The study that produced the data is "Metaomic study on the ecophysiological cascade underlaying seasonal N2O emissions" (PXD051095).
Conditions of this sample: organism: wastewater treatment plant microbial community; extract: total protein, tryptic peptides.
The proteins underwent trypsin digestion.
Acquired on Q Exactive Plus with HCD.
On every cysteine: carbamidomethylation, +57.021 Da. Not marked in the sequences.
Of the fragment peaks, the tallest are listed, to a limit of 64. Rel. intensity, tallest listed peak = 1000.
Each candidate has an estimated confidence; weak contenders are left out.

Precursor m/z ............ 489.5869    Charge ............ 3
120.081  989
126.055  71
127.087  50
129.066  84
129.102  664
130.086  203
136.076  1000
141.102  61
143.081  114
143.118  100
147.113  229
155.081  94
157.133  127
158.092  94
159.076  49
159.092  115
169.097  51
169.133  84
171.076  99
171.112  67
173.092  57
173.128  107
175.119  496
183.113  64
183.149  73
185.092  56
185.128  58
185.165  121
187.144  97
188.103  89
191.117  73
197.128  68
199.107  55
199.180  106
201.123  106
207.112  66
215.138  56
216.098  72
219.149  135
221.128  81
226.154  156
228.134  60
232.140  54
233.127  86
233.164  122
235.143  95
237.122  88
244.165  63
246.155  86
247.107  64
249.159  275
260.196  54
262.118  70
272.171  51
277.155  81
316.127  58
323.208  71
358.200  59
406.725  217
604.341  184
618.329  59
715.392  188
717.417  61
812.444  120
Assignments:
175.119	y1 +R
715.392	y6
358.200	y6++
812.444	y7 +P
406.725	y7++
216.098	b2 +NT
158.092	y1-NH3
188.103	a2
323.208	int(PPK)
136.076	imm(Y)
Candidate: NTYIYPPKPSMR
Estimated confidence: fairly high, 90%
Mods: none | Molecular formula: C67H103N17O18S | Calculated monoisotopic mass: 1465.7388 Da | Error: +0.1 ppm | Intensity explained: 27% | Cleavages seen: 4 of 11 | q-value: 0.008 | Measured neutral mass: 1465.739 Da